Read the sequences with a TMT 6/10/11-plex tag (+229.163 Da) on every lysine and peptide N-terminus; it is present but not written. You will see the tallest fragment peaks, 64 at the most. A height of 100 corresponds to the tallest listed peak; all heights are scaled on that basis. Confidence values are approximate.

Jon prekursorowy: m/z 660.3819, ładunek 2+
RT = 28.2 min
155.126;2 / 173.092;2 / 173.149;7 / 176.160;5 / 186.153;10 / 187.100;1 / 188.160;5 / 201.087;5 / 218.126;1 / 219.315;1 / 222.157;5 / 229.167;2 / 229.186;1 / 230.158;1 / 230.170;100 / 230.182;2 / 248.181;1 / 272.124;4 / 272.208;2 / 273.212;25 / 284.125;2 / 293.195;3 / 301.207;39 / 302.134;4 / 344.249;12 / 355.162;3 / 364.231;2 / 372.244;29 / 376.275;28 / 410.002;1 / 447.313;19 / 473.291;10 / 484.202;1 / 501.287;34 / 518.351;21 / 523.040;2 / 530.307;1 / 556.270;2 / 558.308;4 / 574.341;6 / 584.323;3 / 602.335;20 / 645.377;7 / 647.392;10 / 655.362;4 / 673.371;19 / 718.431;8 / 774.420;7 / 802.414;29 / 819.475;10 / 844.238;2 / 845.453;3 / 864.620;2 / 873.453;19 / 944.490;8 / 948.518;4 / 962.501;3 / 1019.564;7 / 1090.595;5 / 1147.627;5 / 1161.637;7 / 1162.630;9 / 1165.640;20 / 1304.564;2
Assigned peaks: 173.092 TA internal, 201.087 AE internal, 230.170 intact tag, 272.124 AEA internal, 273.212 a1, 284.125 AET-H2O internal, 301.207 b1, 302.134 AET internal, 344.249 a2, 372.244 b2, 376.275 y1, 447.313 y2, 473.291 a3, 501.287 b3, 518.351 y3, 574.341 a4, 584.323 b4-H2O, 602.335 b4, 645.377 a5, 647.392 y4, 655.362 b5-H2O, 673.371 b5, 718.431 y5, 774.420 a6, 802.414 b6, 819.475 y6, 845.453 a7, 873.453 b7, 944.490 b8, 948.518 y7, 1019.564 y8
Ranking:
#1 AAETAEAAK (prob. 99%)
Modified residues: only the fixed ones
Elemental formula: C51[13C]8H100N12[15N]2O19
Monoisotopic mass: 1318.7498 Da
Precursor mass error: -0.4 ppm
Intensity explained: 80%
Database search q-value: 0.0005
Species: Pisum sativum
Neutral mass: 1318.749 Da

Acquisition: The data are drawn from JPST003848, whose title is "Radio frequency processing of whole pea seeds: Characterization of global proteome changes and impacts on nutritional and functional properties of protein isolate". Source species: Lathyrus oleraceus subsp. oleraceus. Sample details: material: seed protein isolate. Digest: trypsin. The mass spectrometer used was Q Exactive, with HCD as the fragmentation method.